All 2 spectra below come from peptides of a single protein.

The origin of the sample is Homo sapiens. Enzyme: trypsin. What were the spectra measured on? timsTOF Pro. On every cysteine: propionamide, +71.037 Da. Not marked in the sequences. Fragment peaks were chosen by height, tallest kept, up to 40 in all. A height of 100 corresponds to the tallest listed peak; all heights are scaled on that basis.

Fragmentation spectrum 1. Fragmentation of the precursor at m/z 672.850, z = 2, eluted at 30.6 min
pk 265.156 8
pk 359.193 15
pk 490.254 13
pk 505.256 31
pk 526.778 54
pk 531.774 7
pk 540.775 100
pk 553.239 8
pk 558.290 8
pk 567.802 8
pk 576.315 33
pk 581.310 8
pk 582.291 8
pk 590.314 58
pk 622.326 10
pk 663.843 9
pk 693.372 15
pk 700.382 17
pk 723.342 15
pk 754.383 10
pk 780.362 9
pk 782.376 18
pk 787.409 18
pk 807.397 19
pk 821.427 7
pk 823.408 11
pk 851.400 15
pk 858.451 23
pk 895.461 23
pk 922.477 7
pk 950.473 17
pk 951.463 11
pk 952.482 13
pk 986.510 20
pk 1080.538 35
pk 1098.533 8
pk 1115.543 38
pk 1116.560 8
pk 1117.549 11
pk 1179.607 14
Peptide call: TKEQASHLGGAVF
Estimated probability: 99%
Also possible: n/a
Explained peaks:
- y(2)+, 265.156
- b(3)+, 359.193
- b(10)++, 505.256
- b(11)-H2O++, 531.774
- b(11)++, 540.775
- b(5)+, 558.290
- b(12)-H2O++, 581.310
- b(12)++, 590.314
- y(12)++, 622.326
- precursor-H2O++, 663.843
- y(7)+, 700.382
- a(7)+, 754.383
- b(7)+, 782.376
- y(8)+, 787.409
- y(9)+, 858.451
- b(8)+, 895.461
- b(9)+, 952.482
- y(10)+, 986.510
- b(11)+, 1080.538
- y(11)-NH3+, 1098.533
- y(11)+, 1115.543
- b(12)+, 1179.607

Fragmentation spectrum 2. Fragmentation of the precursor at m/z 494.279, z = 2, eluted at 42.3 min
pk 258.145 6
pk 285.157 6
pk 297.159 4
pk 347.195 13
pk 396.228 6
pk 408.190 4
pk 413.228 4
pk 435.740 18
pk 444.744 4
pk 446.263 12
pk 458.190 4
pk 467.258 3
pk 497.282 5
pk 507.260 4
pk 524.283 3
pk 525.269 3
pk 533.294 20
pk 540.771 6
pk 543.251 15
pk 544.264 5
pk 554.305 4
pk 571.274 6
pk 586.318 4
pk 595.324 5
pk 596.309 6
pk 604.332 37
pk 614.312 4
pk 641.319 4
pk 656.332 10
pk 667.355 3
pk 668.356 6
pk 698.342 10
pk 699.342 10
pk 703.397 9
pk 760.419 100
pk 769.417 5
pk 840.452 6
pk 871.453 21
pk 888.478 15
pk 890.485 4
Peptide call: VQGVASVAEK
Estimated probability: 99%
Also possible: n/a
Explained peaks:
- y(2)-H2O+, 258.145
- b(3)+, 285.157
- y(3)+, 347.195
- y(9)-H2O++, 435.740
- y(9)++, 444.744
- y(4)+, 446.263
- b(6)-H2O+, 524.283
- b(6)-NH3+, 525.269
- y(5)+, 533.294
- y(6)-H2O+, 586.318
- y(6)+, 604.332
- y(7)+, 703.397
- y(8)+, 760.419
- y(9)-NH3+, 871.453
- y(9)+, 888.478

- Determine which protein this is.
  Beta-synuclein (SNCB, Q16143).

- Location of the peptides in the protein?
  VQGVASVAEK (49-58), TKEQASHLGGAVF (59-71).

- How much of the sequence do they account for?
  Residue count: 23 covered of 134 total (17%).